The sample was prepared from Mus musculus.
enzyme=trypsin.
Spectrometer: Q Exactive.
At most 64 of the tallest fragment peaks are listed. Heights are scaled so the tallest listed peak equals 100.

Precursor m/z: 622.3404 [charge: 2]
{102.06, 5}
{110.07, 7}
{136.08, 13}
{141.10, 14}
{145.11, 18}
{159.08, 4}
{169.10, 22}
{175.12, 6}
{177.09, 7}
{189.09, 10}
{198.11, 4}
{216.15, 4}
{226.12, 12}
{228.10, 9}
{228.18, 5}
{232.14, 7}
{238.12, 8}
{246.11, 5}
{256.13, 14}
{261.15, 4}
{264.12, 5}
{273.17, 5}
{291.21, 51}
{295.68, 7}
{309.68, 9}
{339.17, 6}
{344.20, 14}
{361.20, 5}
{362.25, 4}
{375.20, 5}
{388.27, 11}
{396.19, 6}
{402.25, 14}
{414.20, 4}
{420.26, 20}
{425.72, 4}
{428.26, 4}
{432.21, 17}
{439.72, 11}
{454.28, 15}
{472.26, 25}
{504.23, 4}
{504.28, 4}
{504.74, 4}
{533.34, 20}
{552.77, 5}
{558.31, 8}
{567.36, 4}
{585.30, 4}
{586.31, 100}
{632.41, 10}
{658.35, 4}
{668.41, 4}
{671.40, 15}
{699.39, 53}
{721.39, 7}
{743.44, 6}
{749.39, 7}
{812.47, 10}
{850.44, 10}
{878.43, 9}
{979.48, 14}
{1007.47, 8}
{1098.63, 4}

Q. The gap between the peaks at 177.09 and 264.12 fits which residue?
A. The two peaks differ by 87.03; this matches serine (S), residue mass 87.03.

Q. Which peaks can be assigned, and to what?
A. 177.09 y(2) +TG | 264.12 y(3) +S | 432.21 y(5) +PA | 273.17 b(2) +[iTRAQ4plex]-GA | 344.20 b(3) +A | 472.26 b(4) +Q | 586.31 b(5) +N | 699.39 b(6) +I | 812.47 b(7) +I | 159.08 y(2)-H2O | 246.11 y(3)-H2O | 414.20 y(5)-H2O | 558.31 a(5) | 671.40 a(6) | 238.12 int PAS-H2O | 256.13 int PAS | 145.11 whole tag

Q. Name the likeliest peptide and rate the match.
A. [iTRAQ4plex]-GAAQNIIPASTG
Confidence: 99%

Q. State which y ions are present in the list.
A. y2, y3 and y5.